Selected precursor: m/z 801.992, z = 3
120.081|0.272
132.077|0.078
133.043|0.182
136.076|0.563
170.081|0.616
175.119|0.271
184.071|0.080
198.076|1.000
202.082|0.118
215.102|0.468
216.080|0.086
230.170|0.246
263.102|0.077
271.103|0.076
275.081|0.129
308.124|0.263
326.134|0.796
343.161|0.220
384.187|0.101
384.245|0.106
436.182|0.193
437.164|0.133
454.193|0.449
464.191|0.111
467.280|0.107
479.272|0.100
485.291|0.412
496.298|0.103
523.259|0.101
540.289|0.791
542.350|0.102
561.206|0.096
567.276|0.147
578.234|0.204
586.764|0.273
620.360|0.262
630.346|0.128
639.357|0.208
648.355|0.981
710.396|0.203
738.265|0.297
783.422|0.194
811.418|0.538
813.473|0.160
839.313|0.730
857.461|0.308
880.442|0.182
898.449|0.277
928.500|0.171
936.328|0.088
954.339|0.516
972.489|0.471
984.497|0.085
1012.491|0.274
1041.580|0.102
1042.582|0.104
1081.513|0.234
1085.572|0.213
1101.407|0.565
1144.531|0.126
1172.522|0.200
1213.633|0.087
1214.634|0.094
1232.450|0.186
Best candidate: [+229.1629]-PGTYYSNC[+57.0215]MFDTC[+57.0215]NC[+57.0215]ER (0.99)
Mods: a TMT 6/10/11-plex tag on the N-terminus, carbamidomethylation on C8, carbamidomethylation on C13 and carbamidomethylation on C15 | Theoretical neutral mass: 2402.9591 Da | Intensity explained: 50% | Bond coverage: 14 of 16 | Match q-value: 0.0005 | Source protein: Mucin-5AC (MUC5AC, P98088) | Protein positions: 650-666 | Residues whose order the peaks leave open: P1-G2, C15-E16
Peak assignments: 175.119 = y(1) +R | 464.191 = y(3) +C[+57.0215]E | 578.234 = y(4) +N | 738.265 = y(5) +C[+57.0215] | 839.313 = y(6) +T | 954.339 = y(7) +D | 1101.407 = y(8) +F | 1232.450 = y(9) +M | 384.245 = b(2) +[+229.1629]-PG | 485.291 = b(3) +T | 648.355 = b(4) +Y | 811.418 = b(5) +Y | 898.449 = b(6) +S | 1012.491 = b(7) +N | 1172.522 = b(8) +C[+57.0215] | 561.206 = y(4)-17 | 936.328 = y(7)-18 | 467.280 = b(3)-18 | 630.346 = b(4)-18 | 880.442 = b(6)-18 | 620.360 = a(4) | 783.422 = a(5) | 984.497 = a(7) | 1144.531 = a(8) | 184.071 = internal SN-18 | 202.082 = internal SN | 263.102 = internal FD | 275.081 = internal NC[+57.0215] | 120.081 = Imm-F | 133.043 = Imm-C(cam) | 136.076 = Imm-Y | 230.170 = cleaved tag

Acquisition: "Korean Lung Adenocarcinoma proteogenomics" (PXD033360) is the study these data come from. The analysed material came from Homo sapiens. The sample: material: lung tissue; clinical group: never-smoker lung adenocarcinoma without EGFR or ALK alteration; extract: tryptic peptides, high-pH reversed-phase fraction, global proteome; fraction: 12. Proteolysis: trypsin. Recorded with HCD fragmentation (instrument: Q Exactive).